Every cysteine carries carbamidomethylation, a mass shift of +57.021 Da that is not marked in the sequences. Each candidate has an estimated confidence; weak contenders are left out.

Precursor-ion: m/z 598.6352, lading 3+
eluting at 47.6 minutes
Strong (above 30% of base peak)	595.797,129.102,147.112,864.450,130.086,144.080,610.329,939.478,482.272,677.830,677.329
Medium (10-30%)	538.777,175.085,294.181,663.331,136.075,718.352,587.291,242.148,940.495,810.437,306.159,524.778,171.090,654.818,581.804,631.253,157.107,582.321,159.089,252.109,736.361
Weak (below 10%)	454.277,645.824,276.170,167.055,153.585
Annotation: y1-H2O = 129.10, y1-NH3 = 130.09, imm Y = 136.08, y1 = 147.11, int(QL) = 242.15, int(HN) = 252.11, y2-H2O = 276.17, y2 = 294.18, a4 = 454.28, b4 = 482.27, b9(2+) = 538.78, y4-NH3 = 587.29, b10(2+) = 595.80, b5 = 610.33, b11(2+) = 677.33, b11(2+) 13C = 677.83, y5 = 718.35, b7 = 810.44, b8 = 939.48
Leading candidate: RPVEQLSEHNYFFK
Estimated probability: 99%
Next best: none close
PTMs: none
Formula: C83H120N22O23
Theoretical neutral mass: 1792.8897 Da
Mass error: -3.3 ppm
Backbone bonds with an ion: 9 of 13
Protein match: Methionine--tRNA ligase (metG, A0A0K2GGT8)
Protein positions: 151-164
Observed mass: 1792.884 Da

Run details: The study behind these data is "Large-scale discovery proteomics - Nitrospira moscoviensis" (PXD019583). The sample was prepared from Nitrospira moscoviensis. Sample conditions: run type: fraction series; strain: M-1; genome: NZ_CP011801.1; material: cells; medium: NOB mineral salts medium with nitrite; setting: membrane bioreactor, steady state; extract: soluble protein fraction, high pH reversed-phase fractionated; fraction: high pH fraction 8. The digest was prepared with trypsin. Acquisition instrument: Q Exactive.